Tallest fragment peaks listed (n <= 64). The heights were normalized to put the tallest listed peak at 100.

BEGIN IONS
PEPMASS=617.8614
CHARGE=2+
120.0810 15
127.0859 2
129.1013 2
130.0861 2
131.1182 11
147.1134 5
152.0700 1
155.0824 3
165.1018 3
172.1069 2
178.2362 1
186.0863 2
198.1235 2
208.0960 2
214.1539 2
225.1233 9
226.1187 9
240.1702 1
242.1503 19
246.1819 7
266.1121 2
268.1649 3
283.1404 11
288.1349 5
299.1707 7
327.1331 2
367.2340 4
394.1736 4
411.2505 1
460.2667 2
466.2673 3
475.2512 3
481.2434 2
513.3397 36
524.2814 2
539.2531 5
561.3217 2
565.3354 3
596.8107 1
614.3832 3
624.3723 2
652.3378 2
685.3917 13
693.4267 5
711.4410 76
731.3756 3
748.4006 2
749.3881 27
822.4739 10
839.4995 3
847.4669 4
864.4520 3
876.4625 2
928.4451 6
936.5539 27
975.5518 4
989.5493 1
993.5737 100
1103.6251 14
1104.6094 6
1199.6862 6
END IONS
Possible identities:
1. IQGPQPTPGIVK: high
Molecular formula: C56H95N15O16
Calculated mass: 1233.7081 Da
Bond coverage: 10 of 11
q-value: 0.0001
Organism: Trichoplusia ni
Measured neutral mass: 1233.708 Da
Residues the ladder does not order: P8-G9
What each peak is:
m/z 127.09: internal GP-CO
m/z 129.10: y1-H2O
m/z 130.09: y1-NH3
m/z 147.11: y1
m/z 155.08: internal GP
m/z 186.09: internal QG
m/z 198.12: internal PQ-CO
m/z 214.15: a2
m/z 225.12: b2-NH3
m/z 226.12: internal PQ
m/z 242.15: b2
m/z 246.18: y2
m/z 268.16: internal PGI
m/z 283.14: internal QGP
m/z 299.17: b3
m/z 367.23: internal PGIV
m/z 411.25: y8-H2O^2+
m/z 460.27: y9-NH3^2+
m/z 466.27: internal PTPGI
m/z 513.34: y5
m/z 524.28: b5
m/z 561.32: y11^2+
m/z 565.34: internal PTPGIV
m/z 614.38: y6
m/z 693.43: y7-H2O
m/z 711.44: y7
m/z 822.47: y8-NH3
m/z 839.50: y8
m/z 876.46: b9
m/z 936.55: y9
m/z 975.55: y10-H2O
m/z 989.55: b10
m/z 993.57: y10
m/z 1103.63: y11-H2O
m/z 1104.61: y11-NH3

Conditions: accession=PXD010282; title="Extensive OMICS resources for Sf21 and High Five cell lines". The study covers Spodoptera frugiperda and Trichoplusia ni. Sample details: strain: High Five; material: cells; extract: tryptic peptides, high pH reversed-phase prefractionated; method: MaxQuant Andromeda peak list, HCD FTMS. Proteolysis: trypsin. Note that fragments of known charge are reported as if singly charged.